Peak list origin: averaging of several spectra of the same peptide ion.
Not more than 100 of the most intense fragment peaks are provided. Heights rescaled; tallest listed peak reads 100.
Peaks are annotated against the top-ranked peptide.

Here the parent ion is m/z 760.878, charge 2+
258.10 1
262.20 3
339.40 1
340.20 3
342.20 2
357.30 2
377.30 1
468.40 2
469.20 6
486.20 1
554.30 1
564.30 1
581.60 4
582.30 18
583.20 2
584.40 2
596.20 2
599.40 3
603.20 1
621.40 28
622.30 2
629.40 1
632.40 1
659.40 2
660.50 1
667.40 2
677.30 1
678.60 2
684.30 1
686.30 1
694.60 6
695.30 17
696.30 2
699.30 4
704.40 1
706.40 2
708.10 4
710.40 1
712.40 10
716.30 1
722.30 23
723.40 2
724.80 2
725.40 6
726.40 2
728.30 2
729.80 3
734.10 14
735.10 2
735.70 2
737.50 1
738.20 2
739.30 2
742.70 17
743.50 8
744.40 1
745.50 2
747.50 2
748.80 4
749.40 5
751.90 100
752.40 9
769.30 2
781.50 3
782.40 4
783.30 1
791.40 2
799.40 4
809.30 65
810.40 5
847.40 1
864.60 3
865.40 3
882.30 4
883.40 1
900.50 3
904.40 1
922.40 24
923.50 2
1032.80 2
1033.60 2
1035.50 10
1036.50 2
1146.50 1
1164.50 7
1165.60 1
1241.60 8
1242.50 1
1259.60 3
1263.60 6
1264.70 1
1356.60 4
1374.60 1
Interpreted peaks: y2 +DK = 262.20, y5 +PFD = 621.40, y6 +T = 722.30, y7 +S = 809.30, y8 +I = 922.40, y9 +L = 1035.50, y10 +E = 1164.50, y11 +V = 1263.60, b5 = 599.40, b6 +I = 712.40, b7 +S = 799.40, b8 +T = 900.50, b11 +PFD = 1259.60, y7-H2O = 791.40, b3-NH3 = 340.20, b4-NH3 = 469.20, b5-NH3 = 582.30, b6-NH3 = 695.30, b7-H2O = 781.50, b7-NH3 = 782.40, b11-H2O = 1241.60, b12-H2O = 1356.60, p-H2O++ = 751.90, b5-NH3 isotope = 583.20, y5 isotope = 622.30, b6-NH3 isotope = 696.30, y6 isotope = 723.40, b7-NH3 isotope = 783.30, y7 isotope = 810.40, y8 isotope = 923.50, y9 isotope = 1036.50, y10 isotope = 1165.60, y11 isotope = 1264.70
ID: QEVELISTPFDDK
Match confidence: very high, 99%
Monoisotopic mass: 1519.7406 Da
Matched intensity: 70%
Backbone bonds with an ion: 8 of 12
From protein: Probable pre-mRNA-splicing factor ATP-dependent RNA helicase prp43 (prp43, O42945)
Residues: 608-620
Species: Schizosaccharomyces pombe
Order not fixed by the main ion series: Q1-E2, P9-D11, D12-K13

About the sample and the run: Sample from Schizosaccharomyces pombe. For these spectra the fragmentation method was CID. Fragment m/z values are accurate only to about 0.5.